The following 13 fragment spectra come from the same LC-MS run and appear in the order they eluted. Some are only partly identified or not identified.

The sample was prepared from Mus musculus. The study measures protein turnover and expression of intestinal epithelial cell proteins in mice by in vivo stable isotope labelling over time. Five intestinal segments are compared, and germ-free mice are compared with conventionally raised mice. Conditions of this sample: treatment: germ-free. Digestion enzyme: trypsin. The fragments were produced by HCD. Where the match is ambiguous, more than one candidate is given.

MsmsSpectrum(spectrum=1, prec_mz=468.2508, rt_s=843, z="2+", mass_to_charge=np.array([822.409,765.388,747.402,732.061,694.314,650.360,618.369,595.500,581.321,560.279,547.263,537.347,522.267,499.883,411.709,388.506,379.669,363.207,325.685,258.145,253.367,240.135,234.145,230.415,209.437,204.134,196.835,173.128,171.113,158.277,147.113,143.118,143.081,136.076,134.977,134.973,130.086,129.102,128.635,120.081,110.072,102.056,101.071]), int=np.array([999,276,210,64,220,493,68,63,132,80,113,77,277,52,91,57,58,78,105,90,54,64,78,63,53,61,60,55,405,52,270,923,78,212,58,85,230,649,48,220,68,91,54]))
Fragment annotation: 147.113 (y1 +K), 650.360 (y5), 325.685 (y5²⁺), 765.388 (y6 +D), 822.409 (y7 +G), 411.709 (y7²⁺), 171.113 (b2 +IG), 129.102 (y1-H2O), 130.086 (y1-NH3), 143.118 (a2), 258.145 (a3), 102.056 (E immonium), 120.081 (F immonium)
Proposed peptides:
1. IGDAFREK (75%)

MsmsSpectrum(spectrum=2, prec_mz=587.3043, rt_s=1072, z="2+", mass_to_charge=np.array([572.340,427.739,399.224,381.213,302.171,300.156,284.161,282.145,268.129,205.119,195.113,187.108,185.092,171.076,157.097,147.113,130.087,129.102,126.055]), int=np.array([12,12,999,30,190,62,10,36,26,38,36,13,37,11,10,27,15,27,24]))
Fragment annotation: nothing assigned
Proposed peptides: unidentified

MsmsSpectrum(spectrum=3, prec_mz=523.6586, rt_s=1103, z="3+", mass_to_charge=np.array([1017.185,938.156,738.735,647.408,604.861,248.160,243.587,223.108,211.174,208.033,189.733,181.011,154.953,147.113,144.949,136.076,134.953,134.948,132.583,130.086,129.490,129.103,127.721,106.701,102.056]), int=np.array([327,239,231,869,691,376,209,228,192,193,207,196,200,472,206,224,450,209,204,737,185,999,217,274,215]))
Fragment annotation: nothing assigned
Proposed peptides: none found

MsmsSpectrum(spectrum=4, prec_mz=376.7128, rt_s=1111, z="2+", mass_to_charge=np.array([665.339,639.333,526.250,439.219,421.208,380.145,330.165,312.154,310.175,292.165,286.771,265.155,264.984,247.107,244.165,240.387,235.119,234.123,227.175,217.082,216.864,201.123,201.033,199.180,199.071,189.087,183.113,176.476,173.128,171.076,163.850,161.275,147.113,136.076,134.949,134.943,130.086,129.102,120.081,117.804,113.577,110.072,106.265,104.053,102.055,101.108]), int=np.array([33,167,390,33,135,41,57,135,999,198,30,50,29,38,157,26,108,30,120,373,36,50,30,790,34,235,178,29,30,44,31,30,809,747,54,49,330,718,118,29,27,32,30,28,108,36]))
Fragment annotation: nothing assigned
Proposed peptides: no confident match

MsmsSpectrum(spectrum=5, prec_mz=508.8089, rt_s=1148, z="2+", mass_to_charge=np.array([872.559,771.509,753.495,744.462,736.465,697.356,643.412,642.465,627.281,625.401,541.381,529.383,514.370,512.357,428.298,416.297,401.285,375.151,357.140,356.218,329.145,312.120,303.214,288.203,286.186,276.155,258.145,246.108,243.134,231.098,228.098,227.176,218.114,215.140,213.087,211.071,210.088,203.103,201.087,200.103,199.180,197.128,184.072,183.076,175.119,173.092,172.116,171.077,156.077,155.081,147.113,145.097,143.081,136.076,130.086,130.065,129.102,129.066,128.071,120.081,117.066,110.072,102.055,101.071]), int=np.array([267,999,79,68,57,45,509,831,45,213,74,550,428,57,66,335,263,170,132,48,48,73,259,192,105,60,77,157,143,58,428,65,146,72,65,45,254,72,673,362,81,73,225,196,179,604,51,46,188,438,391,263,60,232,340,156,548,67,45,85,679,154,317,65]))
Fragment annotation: 175.119 (y1 +R), 288.203 (y2 +I), 416.297 (y3 +K), 529.383 (y4 +L), 642.465 (y5 +L), 375.151 (b4), 512.357 (y4-NH3), 357.140 (b4-H2O)
Proposed peptides:
1. DTASLLKIR (80%)
2. EKTELLRK (10%)
The fragments do not clearly separate these candidates.

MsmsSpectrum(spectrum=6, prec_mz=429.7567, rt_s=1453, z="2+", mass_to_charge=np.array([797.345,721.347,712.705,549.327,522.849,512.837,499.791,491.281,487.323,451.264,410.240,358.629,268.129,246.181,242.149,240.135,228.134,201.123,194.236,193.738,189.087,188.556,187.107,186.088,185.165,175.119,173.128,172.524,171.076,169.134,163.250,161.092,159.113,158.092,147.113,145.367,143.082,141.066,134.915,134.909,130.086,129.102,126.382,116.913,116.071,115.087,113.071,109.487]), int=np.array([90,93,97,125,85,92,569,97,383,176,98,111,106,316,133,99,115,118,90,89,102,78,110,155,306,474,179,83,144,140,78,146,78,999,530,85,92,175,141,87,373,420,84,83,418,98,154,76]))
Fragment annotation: nothing assigned
Proposed peptides: no peptide assigned

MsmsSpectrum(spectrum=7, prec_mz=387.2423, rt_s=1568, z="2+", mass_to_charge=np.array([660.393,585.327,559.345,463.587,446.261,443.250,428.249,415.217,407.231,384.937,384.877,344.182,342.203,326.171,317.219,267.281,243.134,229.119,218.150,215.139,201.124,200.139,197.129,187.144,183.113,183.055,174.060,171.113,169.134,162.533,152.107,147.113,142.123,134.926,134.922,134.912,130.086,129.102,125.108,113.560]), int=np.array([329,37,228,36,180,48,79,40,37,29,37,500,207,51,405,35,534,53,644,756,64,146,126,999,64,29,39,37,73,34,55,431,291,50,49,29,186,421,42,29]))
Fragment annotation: 147.113 (y1 +K), 218.150 (y2 +A), 317.219 (y3 +V), 446.261 (y4 +E), 559.345 (y5 +L), 660.393 (y6 +T), 215.139 (b2 +IT), 129.102 (y1-H2O), 130.086 (y1-NH3), 200.139 (y2-H2O), 201.124 (y2-NH3), 428.249 (y4-H2O), 197.129 (b2-H2O), 187.144 (a2), 171.113 (VA internal), 229.119 (EV internal), 243.134 (LE internal), 326.171 (TLE-H2O internal), 342.203 (LEV internal), 344.182 (TLE internal), 443.250 (TLEV internal)
Proposed peptides:
1. ITLEVAK (95%)
Matched intensity: 86% | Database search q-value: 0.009

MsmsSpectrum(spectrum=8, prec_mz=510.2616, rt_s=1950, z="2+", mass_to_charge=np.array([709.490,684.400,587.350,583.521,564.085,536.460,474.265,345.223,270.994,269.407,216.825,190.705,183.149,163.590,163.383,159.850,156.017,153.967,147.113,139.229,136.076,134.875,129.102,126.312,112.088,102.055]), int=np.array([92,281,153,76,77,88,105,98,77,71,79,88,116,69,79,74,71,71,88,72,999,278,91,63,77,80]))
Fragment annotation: 345.223 (y3 +AVR), 474.265 (y4 +E), 587.350 (y5 +L), 684.400 (y6 +P), 102.055 (E immonium), 112.088 (R-NH3 immonium), 136.076 (Y immonium)
Proposed peptides:
1. GDYPLEAVR (90%)
Matched intensity: 51% | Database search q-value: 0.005

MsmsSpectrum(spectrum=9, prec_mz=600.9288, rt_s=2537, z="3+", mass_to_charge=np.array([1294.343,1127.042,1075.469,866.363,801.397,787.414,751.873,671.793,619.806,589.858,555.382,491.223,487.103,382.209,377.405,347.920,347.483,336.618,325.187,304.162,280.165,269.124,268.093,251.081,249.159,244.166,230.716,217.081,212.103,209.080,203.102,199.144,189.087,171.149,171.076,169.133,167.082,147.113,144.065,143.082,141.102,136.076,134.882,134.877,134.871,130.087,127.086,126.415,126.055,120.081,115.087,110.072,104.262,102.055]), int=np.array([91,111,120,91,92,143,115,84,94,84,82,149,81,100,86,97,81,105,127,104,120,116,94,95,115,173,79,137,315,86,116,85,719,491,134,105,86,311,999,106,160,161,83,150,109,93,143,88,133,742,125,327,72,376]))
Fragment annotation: 147.113 (y1 +K), 203.102 (y3²⁺ +EE), 866.363 (y8), 189.087 (b2 +TS), 130.087 (y1-NH3), 171.076 (b2-H2O), 102.055 (E immonium)
Proposed peptides:
1. TSTESRGTDTESSGEEK (45%)

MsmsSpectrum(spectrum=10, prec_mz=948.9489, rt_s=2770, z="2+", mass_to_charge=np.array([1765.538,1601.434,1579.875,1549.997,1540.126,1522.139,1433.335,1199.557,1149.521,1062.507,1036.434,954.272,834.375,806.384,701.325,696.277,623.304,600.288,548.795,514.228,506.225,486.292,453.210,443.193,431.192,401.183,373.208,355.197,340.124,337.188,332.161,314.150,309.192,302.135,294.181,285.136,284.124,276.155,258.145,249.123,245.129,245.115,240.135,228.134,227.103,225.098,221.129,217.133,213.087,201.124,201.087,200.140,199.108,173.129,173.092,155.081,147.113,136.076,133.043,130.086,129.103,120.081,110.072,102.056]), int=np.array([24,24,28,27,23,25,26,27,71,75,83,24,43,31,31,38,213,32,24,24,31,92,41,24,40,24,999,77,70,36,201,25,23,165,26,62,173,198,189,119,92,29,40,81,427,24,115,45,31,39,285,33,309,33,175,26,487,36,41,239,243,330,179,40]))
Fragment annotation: nothing assigned
Proposed peptides: no reliable match

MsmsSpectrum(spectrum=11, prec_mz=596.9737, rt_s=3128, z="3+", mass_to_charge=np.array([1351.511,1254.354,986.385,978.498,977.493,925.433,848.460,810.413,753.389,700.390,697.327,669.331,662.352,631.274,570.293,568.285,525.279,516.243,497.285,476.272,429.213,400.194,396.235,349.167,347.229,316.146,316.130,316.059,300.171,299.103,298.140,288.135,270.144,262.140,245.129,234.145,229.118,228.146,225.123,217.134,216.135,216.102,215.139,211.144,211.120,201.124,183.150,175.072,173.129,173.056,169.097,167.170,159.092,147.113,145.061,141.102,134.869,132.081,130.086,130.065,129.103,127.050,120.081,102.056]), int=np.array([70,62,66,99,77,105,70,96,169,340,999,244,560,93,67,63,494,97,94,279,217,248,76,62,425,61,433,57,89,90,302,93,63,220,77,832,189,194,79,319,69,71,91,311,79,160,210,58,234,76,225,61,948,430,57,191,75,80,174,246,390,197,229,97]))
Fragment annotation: nothing assigned
Proposed peptides: unidentified

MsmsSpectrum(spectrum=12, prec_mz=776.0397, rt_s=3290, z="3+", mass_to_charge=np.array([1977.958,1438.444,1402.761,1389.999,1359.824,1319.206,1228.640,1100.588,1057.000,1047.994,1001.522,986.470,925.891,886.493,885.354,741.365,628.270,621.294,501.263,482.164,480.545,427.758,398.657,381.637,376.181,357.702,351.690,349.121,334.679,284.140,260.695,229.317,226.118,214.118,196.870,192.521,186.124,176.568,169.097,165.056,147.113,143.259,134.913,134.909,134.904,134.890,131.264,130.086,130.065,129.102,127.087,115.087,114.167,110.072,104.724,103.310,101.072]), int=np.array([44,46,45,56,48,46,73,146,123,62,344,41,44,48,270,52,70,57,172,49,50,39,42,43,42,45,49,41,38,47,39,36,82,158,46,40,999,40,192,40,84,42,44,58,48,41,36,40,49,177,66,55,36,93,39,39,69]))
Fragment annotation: 147.113 (y1 +K), 376.181 (y3 +ND), 628.270 (y5 +HD), 885.354 (y7 +PC(cam)), 1057.000 (y17²⁺), 214.118 (b2 +NV), 129.102 (y1-H2O), 130.086 (y1-NH3), 1047.994 (y17-H2O²⁺), 186.124 (a2), 482.164 (HDND internal), 101.072 (Q immonium), 110.072 (H immonium)
Proposed peptides:
1. NVPWYRVLADVQPC(cam)HDNDK (90%)
Matched intensity: 45% | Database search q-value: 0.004

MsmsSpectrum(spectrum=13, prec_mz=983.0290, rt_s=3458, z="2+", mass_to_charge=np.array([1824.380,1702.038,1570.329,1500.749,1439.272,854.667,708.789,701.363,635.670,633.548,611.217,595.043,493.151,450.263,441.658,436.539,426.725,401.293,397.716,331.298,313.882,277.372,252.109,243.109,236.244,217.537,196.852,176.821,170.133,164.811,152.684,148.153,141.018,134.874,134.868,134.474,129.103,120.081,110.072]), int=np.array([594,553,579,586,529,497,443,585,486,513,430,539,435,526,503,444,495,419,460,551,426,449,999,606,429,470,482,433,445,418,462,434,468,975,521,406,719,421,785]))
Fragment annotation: nothing assigned
Proposed peptides: none found